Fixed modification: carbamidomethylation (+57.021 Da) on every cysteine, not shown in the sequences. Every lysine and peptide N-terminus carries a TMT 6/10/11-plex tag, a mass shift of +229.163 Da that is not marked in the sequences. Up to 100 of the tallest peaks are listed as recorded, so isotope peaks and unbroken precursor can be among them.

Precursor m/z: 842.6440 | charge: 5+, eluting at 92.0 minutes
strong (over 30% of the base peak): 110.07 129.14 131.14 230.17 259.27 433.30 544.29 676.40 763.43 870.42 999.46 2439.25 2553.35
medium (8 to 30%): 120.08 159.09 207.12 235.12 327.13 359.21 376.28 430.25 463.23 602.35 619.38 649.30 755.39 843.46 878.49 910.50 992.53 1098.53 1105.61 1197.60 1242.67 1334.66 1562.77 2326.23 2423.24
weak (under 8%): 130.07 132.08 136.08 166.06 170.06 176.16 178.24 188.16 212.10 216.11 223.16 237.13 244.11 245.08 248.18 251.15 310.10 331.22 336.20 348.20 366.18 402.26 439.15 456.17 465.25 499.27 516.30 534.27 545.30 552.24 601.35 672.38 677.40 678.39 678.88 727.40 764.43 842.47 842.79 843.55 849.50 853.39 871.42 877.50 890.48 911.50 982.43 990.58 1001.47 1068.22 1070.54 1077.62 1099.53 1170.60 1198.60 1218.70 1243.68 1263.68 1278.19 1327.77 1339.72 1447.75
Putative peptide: EANPNDEVVHIDLYKENIPHIDADVFSGWGK, almost certain
Mass error: +1.2 ppm; Explained intensity: 73%; Bond coverage: 18 of 30; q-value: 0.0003; Protein: FMN-dependent NADH:quinone oxidoreductase 2 (azoR2, O32224); Protein positions: 32-62; Protein's organism: Bacillus subtilis; Precursor neutral mass: 4208.184 Da; Order not fixed by the main ion series: P4-N5, L13-N17, I18-V25
What each peak is:
mz,ion
376.28,y1
433.30,y2
619.38,y3
676.40,y4
763.43,y5
910.50,y6
359.21,b1
430.25,b2
544.29,b3
755.39,b5
870.42,b6
999.46,b7
1098.53,b8
1197.60,b9
1334.66,b10
1447.75,b11
1562.77,b12
2439.25,b17
602.35,y3-NH3
853.39,b6-NH3
982.43,b7-NH3
331.22,a1
402.26,a2
516.30,a3
727.40,a5
1070.54,a8
207.12,PH-CO internal
212.10,NP internal
216.11,GW-CO internal
223.16,HI-CO internal
235.12,PH internal
237.13,VH internal
244.11,GW internal
245.08,DE internal
251.15,HI internal
327.13,PND internal
336.20,VVH internal
348.20,IPH internal
366.18,HID internal
456.17,PNDE internal
463.23,PHID internal
465.25,EVVH internal
534.27,PHIDA internal
649.30,PHIDAD internal
110.07,immonium H
120.08,immonium F
136.08,immonium Y
159.09,immonium W
230.17,whole tag
129.14,reporter
131.14,reporter
545.30,b3 isotope
677.40,y4 isotope
764.43,y5 isotope
871.42,b6 isotope
911.50,y6 isotope
1099.53,b8 isotope
1198.60,b9 isotope

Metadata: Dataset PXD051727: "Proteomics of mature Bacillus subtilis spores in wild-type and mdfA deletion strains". organism=Bacillus subtilis PY79. Conditions of this sample: strain: PY79; material: mature spores; extract: high pH reversed-phase peptide fraction; fraction: 5. The digest was prepared with trypsin. The measurements were made on Orbitrap Fusion.